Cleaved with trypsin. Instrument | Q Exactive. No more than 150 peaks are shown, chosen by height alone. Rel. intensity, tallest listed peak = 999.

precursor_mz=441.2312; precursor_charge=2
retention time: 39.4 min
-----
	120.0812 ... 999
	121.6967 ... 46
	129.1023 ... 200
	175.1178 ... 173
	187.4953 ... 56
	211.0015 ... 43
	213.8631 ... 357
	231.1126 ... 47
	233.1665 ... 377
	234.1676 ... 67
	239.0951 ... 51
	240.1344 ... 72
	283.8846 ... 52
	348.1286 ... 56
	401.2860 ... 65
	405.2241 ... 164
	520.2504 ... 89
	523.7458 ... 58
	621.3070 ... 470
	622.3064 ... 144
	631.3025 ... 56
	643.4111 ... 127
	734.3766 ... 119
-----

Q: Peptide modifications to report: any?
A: Modifications to report: none.

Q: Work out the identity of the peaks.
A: 175.12 y1, 405.22 y3, 520.25 y4, 734.38 y6, 233.17 a2, 231.11 int. MV, 120.08 immonium F, 234.17 a2 M+1

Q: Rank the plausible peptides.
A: FLTDMVR
Chance of being right: 0.99

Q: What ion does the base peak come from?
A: You are looking at immonium F at m/z 120.0812, which corresponds to the immonium ion of phenylalanine.

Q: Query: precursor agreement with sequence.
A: Calc. m/z 441.2311, error +0.2 ppm.